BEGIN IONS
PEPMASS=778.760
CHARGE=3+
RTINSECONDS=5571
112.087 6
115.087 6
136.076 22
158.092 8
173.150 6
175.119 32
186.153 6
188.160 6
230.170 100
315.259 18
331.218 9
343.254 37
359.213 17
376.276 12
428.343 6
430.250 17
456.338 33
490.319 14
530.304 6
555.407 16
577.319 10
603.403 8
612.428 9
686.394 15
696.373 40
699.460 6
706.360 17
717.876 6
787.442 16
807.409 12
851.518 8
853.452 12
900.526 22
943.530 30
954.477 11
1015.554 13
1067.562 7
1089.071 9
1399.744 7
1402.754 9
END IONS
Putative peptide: (tmt)-LLVGSEDYGRDLTGVQNLR
How sure: firm, 99%
Modifications: a TMT 6/10/11-plex tag on the N-terminus; Formula: C98[13C]4H169N28[15N]O33; Theoretical neutral mass: 2333.2542 Da; Observed mass: 2333.258 Da; Residues the ladder does not order: E6-D7, Y8-R10, Q16-L18
Marked peaks: 175.12 y1, 530.30 y4, 686.39 y6, 787.44 y7, 900.53 y8, 1015.55 y9, 696.37 y12++, 343.25 b1, 456.34 b2, 555.41 b3, 612.43 b4, 699.46 b5, 943.53 b7, 717.88 b11++, 853.45 b14++, 158.09 y1-NH3, 315.26 a1, 428.34 a2, 112.09 immonium R-NH3, 136.08 immonium Y, 230.17 intact tag

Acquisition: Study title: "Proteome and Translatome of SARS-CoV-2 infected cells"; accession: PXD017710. Sampled organism(s): Homo sapiens. Proteolysis was carried out with trypsin. Fragmentation: HCD; instrument: Q Exactive HF.